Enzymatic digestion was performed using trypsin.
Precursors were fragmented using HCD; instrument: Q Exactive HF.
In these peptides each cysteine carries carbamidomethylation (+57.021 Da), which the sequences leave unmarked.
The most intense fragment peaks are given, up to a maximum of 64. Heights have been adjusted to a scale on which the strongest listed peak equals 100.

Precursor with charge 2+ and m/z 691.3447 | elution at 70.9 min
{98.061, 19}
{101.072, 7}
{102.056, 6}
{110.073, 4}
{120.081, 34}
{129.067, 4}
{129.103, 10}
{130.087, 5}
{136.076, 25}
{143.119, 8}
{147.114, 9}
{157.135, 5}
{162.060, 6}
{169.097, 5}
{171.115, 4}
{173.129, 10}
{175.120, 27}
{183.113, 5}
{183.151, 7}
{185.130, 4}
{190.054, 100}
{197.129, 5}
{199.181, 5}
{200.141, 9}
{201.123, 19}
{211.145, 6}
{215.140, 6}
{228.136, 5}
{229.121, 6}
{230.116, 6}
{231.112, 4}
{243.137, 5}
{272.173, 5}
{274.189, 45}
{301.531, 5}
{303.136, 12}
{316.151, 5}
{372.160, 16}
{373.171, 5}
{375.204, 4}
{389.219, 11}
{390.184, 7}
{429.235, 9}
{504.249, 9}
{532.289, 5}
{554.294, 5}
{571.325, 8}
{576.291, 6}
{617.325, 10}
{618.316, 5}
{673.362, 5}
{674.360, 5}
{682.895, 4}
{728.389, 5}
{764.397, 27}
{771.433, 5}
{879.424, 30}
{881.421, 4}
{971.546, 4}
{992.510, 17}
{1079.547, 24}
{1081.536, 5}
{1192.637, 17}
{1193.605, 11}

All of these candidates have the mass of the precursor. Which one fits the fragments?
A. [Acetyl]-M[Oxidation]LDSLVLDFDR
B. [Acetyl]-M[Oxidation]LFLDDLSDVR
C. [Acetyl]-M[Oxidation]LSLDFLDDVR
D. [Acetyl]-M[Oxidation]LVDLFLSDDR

Answer: C ([Acetyl]-M[Oxidation]LSLDFLDDVR). Ion matches (b and y): 6 for A, 7 for B, 12 for C and 5 for D.

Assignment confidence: 99%
Fragment ions: {"175.120": "y1", "274.189": "y2", "389.219": "y3", "504.249": "y4", "617.325": "y5", "764.397": "y6", "879.424": "y7", "992.510": "y8", "1079.547": "y9", "1192.637": "y10", "190.054": "b1", "303.136": "b2", "372.160": "b3-H2O", "162.060": "a1", "173.129": "int LS-CO", "183.113": "int LS-H2O", "201.123": "int LS", "229.121": "int LD", "316.151": "int SLD", "429.235": "int LSLD", "120.081": "Imm-F"}